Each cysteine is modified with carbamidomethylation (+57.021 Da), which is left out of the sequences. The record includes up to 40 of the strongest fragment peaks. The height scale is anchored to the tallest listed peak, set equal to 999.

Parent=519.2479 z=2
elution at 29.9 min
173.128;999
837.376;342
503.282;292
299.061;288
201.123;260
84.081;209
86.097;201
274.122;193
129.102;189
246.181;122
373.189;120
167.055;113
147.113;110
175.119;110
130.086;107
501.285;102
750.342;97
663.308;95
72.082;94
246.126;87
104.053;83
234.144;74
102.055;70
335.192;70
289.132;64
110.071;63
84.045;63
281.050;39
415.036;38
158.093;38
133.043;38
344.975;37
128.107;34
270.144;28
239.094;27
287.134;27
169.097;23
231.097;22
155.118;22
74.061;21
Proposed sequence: SLSSCPATSK (confidence 0.99)
Formula: C41H72N12O17S
Monoisotopic mass: 1036.4859 Da
Precursor error: -4.5 ppm
Explained intensity: 63%
Backbone bonds with an ion: 7 of 9
Taxon: Mus musculus
Fragment annotation: 173.128 is a2, 837.376 is y8, 503.282 is y5, 201.123 is b2, 84.081 is immonium K-NH3, 86.097 is immonium L/I, 129.102 is y1-H2O, 147.113 is y1, 130.086 is y1-NH3, 750.342 is y7, 663.308 is y6, 234.144 is y2, 335.192 is y3, 133.043 is immonium C(cam), 270.144 is b3-H2O, 169.097 is int(PA), 74.061 is immonium T

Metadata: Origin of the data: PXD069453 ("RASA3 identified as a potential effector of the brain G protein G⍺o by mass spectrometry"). This one is from Mus musculus. The enzyme used for digestion was trypsin. Measurements were performed with Q Exactive Plus as the instrument.